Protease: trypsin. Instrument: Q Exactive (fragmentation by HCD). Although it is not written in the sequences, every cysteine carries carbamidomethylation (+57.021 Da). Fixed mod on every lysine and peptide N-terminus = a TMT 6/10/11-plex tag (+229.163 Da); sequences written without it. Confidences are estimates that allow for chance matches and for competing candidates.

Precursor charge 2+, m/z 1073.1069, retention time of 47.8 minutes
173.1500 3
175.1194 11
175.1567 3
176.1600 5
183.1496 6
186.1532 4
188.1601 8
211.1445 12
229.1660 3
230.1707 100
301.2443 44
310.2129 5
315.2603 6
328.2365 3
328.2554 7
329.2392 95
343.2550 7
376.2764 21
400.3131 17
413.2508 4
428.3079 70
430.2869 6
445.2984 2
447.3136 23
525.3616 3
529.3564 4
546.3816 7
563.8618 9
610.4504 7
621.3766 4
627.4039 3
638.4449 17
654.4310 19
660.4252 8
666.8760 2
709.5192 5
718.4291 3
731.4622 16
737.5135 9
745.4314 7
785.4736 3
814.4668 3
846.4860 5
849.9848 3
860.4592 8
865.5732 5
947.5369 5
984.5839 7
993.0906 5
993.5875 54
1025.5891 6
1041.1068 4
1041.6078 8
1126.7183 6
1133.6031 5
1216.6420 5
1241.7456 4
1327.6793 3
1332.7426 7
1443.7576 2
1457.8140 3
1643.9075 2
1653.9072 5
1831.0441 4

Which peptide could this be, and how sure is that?
VVPLVQM[+15.9949]GETDANVAK (prob. 0.99)

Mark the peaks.
mz,ion
183.1496,int. PL-CO
211.1445,int. PL
230.1707,tag ion
301.2443,a1
310.2129,int. VPL
329.2392,b1
376.2764,y1
400.3131,a2
428.3079,b2
430.2869,y2-NH3
447.3136,y2
525.3616,b3
529.3564,y3-NH3
546.3816,y3
610.4504,a4
638.4449,b4
660.4252,y4
709.5192,a5
731.4622,y5
737.5135,b5
846.4860,y6
865.5732,b6
947.5369,y7
1041.1068,precursor-CH4SO 2+
1041.6078,precursor-CH4SO 2+ M+1
1133.6031,y9
1216.6420,y10-CH4SO
1443.7576,y12-CH4SO
1653.9072,y14-CH4SO